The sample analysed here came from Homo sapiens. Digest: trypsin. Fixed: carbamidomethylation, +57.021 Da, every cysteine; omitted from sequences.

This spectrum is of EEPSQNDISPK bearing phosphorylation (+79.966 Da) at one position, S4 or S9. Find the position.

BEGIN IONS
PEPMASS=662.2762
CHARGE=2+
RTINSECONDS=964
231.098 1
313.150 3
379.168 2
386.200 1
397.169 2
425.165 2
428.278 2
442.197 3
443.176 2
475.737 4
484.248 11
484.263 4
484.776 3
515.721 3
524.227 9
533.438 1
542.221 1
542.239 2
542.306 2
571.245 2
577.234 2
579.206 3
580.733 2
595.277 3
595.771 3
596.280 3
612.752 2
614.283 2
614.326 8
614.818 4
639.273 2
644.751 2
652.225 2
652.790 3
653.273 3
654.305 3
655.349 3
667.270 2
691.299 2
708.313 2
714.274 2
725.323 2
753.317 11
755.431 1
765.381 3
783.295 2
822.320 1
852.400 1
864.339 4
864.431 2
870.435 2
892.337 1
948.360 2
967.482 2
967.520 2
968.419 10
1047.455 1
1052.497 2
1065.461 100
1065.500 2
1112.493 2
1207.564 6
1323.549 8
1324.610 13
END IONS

It sits on S9: EEPSQNDIS[Phospho]PK. b4 at 443.176, y5 at 639.273 and y6 at 753.317: consistent with S9, not with S4.

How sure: 99%
What each peak is: {"231.10": "a2", "313.15": "int PSQ", "425.17": "b4-H2O", "443.18": "b4", "484.25": "y9-H3PO4++", "524.23": "y9-H2O++", "542.22": "int PSQND", "571.25": "b5", "639.27": "y5", "653.27": "precursor-H2O++", "655.35": "y6-H3PO4", "667.27": "b6-H2O", "753.32": "y6", "864.34": "y7-NH3", "870.44": "y8-H3PO4", "967.48": "y9-H3PO4", "968.42": "y8", "1047.46": "y9-H2O", "1065.46": "y9", "1323.55": "precursor"}